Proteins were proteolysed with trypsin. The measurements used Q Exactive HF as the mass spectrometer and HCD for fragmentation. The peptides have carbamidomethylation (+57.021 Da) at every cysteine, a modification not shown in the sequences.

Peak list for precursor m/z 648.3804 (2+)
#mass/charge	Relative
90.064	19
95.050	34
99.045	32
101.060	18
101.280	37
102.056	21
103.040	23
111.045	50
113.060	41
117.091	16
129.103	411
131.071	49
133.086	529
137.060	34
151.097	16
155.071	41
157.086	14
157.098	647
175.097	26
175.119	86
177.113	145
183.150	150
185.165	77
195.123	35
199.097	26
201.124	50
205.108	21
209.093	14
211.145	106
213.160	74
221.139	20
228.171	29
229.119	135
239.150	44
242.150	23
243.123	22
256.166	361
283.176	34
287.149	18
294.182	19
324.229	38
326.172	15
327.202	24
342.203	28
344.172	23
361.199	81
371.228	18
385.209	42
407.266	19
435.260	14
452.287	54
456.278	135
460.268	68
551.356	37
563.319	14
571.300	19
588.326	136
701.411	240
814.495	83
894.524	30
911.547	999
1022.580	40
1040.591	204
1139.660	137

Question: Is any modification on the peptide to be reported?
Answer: Yes, namely carbamylation on the N-terminus.

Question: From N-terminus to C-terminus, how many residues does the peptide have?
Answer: It has 10 residues.

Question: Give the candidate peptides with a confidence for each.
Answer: {"[+43.0058]-IVEPILQVWR": "high, 85%"}

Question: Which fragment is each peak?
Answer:
911.547	y7
157.098	b1
129.103	a1
256.166	b2
701.411	y5
1040.591	y8
183.150	internal PI-CO
1139.660	y9
588.326	y4
456.278	y7 2+
229.119	internal VE
211.145	internal PI
175.119	y1
814.495	y6
361.199	y2
460.268	y3
452.287	internal PILQ
201.124	internal VE-CO
385.209	b3
1022.580	y8-H2O
324.229	internal PIL
551.356	internal PILQV
894.524	y7-NH3
228.171	a2
242.150	internal LQ
344.172	y2-NH3
102.056	imm. E
571.300	y4-NH3
326.172	internal VEP

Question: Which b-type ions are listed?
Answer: b1, b2 and b3.

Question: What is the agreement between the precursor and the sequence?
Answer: A theoretical m/z of 648.3772 puts the error at +5.0 ppm.

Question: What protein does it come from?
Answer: Glucose-6-phosphate 1-dehydrogenase (zwf, A0A0S4KR21), residues 427 to 436.

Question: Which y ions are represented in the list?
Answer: y1, y2, y3, y4, y5, y6, y7, y8 and y9.